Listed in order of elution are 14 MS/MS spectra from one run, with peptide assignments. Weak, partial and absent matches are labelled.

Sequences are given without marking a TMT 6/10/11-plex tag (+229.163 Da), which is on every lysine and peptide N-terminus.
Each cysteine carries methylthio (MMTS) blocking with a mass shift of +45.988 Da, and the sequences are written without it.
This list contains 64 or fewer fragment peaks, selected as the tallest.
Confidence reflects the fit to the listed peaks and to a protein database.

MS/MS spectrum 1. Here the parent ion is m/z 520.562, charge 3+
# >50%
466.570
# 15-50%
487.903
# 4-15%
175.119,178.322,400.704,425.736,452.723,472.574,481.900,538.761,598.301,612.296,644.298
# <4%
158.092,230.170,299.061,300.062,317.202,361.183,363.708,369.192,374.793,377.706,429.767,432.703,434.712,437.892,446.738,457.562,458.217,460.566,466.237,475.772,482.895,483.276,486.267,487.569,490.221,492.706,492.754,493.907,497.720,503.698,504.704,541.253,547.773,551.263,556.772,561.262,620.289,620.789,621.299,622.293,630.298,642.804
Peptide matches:
1) SPS(ph)DRM(ox)AEGER	more likely than not
2) S(ph)PSDRM(ox)AEGER	less likely
The site of the modification is ambiguous.
Organism: Mus musculus
Labelled peaks, taking the likeliest candidate: y1 at 175.119, y3 at 361.183, y4 at 490.221, y5 at 561.262, y7++ at 432.703, b1 at 317.202, y1-NH3 at 158.092, y7-CH4SO++ at 400.704, b3-H3PO4 at 483.276, b4-H3PO4 at 598.301, b5-H3PO4++ at 377.706, b8-H3PO4++ at 551.263, b10-H3PO4++ at 644.298, parent-H3PO4+++ at 487.903, intact tag at 230.170

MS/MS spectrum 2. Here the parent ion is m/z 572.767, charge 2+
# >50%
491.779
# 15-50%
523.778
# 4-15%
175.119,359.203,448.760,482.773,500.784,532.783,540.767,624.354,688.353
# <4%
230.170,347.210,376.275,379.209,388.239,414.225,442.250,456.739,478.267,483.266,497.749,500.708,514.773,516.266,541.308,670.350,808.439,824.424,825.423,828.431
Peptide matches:
1) M(ox)ELS(ph)PSR	highly likely
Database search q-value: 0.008 | Organism: Mus musculus
Labelled peaks: y1 at 175.119, y3 at 359.203, y5-H3PO4 at 541.308, y6-H3PO4 at 670.350, b2-CH4SO at 442.250, b4-H3PO4 at 688.353, parent-H3PO4++ at 523.778, parent-CH4SO++ at 540.767, intact tag at 230.170

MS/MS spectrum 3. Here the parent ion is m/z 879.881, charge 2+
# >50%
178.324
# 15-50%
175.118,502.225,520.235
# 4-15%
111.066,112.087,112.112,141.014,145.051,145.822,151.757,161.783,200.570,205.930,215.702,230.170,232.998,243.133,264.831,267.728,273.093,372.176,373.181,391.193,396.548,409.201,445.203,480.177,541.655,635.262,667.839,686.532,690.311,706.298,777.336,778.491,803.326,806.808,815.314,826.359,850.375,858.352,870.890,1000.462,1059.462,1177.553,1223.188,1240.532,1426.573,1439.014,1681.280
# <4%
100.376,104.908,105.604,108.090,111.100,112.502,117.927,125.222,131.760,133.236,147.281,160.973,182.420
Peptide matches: unidentified

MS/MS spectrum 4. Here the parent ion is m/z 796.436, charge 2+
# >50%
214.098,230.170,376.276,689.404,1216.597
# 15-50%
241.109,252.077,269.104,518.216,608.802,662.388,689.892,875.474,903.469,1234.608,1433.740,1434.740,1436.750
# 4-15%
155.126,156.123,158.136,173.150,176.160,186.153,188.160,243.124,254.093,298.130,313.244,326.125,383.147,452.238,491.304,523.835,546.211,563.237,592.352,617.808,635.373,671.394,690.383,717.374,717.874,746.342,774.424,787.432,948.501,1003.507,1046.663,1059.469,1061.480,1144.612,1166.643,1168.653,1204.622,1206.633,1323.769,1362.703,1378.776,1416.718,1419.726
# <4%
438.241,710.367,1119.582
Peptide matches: no peptide assigned

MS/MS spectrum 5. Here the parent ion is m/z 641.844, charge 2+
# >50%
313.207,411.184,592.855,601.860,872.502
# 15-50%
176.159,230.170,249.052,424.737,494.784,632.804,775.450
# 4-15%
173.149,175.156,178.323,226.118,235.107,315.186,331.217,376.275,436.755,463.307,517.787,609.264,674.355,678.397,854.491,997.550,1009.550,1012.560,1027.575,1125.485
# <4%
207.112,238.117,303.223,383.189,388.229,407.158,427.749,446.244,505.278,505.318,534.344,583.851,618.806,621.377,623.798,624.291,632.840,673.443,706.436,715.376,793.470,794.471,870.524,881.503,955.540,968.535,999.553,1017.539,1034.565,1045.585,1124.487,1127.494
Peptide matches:
1) T(ph)PPGSASK	almost certain
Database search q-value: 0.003 | Organism: Mus musculus
Labelled peaks: y1 at 376.275, y2 at 463.307, y3 at 534.344, y4 at 621.377, y5 at 678.397, y6 at 775.450, y6++ at 388.229, y7 at 872.502, y7++ at 436.755, b1 at 411.184, y7-H2O at 854.491, y7-H2O++ at 427.749, a1 at 383.189, parent-H3PO4++ at 592.855, parent-H2O++ at 632.840, intact tag at 230.170

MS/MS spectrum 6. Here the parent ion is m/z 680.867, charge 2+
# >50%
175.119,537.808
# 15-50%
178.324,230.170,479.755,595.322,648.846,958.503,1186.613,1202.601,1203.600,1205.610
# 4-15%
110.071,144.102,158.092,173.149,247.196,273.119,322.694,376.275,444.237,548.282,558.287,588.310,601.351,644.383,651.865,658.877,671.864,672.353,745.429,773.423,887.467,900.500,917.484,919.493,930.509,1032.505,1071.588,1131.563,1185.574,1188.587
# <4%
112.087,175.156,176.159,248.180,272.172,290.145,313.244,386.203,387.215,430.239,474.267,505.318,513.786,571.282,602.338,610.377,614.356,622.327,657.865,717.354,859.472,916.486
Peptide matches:
1) VLEDSNALDR	about even
2) VLEDNSALDR	less likely
Two adjacent residues could be the other way round.
Labelled peaks, taking the likeliest candidate: y1 at 175.119, y2 at 290.145, y4 at 474.267, y5 at 588.310, b5 at 773.423, b6 at 887.467, b7 at 958.503, b8 at 1071.588, b9 at 1186.613, y1-NH3 at 158.092, y2-NH3 at 273.119, y3-NH3 at 386.203, y5-NH3 at 571.282, a5 at 745.429, a6 at 859.472, a7 at 930.509, parent-H2O++ at 671.864, parent-NH3++ at 672.353, imm(R-NH3) at 112.087, intact tag at 230.170

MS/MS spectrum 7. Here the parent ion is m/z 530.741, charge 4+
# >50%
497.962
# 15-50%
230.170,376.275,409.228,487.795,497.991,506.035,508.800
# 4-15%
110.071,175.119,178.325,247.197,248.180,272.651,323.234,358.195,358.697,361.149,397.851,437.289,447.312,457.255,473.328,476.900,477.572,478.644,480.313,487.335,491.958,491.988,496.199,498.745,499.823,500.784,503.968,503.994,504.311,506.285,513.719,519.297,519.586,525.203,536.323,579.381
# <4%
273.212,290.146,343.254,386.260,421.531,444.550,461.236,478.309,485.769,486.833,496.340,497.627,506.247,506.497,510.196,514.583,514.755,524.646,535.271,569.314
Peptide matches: unidentified

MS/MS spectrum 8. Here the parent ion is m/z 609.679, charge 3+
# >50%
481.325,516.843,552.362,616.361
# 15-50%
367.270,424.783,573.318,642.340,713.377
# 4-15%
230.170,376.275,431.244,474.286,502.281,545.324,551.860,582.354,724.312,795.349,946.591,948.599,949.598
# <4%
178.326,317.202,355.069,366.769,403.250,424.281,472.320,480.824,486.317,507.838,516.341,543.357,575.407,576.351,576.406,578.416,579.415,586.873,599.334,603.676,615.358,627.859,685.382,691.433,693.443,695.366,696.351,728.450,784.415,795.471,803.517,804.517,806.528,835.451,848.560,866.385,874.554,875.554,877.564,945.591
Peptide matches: unidentified

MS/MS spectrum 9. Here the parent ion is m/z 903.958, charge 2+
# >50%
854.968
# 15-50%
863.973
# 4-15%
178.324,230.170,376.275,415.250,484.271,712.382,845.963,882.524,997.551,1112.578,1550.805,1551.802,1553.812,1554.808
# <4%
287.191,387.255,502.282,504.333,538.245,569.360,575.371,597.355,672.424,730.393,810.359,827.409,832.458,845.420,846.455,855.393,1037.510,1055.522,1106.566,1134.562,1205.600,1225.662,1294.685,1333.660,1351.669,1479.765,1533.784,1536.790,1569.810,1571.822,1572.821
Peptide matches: unknown

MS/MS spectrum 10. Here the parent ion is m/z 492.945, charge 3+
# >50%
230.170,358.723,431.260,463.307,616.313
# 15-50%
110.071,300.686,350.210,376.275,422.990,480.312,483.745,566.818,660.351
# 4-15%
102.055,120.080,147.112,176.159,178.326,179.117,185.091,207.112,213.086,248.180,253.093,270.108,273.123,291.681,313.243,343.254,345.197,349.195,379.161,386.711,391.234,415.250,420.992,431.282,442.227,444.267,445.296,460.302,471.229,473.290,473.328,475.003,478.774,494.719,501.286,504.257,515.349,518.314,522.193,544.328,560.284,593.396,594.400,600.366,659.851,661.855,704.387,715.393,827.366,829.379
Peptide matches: no confident match

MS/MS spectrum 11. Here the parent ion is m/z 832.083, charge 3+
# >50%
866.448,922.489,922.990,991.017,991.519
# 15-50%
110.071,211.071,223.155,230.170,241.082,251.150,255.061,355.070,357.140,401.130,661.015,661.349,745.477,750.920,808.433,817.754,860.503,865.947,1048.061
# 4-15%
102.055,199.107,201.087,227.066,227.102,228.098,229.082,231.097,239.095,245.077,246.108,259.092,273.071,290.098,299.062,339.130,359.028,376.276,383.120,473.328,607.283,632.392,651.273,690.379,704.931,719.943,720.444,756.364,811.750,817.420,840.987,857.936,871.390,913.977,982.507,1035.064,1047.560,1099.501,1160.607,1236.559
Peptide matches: no peptide assigned

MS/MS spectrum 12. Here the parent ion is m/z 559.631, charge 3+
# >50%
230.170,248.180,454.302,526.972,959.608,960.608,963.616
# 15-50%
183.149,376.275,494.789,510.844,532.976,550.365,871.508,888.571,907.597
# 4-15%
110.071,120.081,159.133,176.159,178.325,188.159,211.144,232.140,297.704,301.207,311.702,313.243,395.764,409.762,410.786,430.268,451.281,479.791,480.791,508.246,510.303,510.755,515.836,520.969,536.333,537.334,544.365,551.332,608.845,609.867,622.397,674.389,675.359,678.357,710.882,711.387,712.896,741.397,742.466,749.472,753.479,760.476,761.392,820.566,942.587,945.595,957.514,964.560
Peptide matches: not identified

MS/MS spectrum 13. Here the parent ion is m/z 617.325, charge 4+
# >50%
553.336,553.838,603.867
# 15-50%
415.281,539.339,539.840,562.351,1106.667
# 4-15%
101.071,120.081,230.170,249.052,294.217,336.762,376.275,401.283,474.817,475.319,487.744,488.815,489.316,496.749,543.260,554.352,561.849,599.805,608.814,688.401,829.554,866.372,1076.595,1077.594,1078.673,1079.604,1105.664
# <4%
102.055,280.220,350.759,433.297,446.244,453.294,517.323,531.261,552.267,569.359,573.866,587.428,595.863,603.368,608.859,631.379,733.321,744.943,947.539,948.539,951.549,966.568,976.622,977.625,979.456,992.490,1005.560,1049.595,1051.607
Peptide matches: unassigned

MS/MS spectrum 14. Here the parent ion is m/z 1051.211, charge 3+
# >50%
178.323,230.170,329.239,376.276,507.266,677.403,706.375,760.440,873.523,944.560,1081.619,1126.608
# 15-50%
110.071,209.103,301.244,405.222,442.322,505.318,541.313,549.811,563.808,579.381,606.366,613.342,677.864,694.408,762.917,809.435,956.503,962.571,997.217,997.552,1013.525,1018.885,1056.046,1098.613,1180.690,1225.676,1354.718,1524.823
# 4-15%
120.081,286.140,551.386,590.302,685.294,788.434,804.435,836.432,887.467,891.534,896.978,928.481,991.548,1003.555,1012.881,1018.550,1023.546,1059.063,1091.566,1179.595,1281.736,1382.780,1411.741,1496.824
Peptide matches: no peptide assigned

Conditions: This one is from Mus musculus. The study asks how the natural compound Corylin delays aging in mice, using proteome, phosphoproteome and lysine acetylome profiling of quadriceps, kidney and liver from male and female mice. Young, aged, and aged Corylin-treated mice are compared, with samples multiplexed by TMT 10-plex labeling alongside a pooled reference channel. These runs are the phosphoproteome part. Conditions of this sample: strain: C57BL/6J; material: quadriceps muscle; extract: TiO2 phosphopeptide enrichment (acetyl-lysine flow-through); sex: female; mixed groups: young, aged, aged + Corylin, pooled reference. The peptides come from proteins digested with trypsin. Acquisition instrument: Orbitrap Fusion Lumos.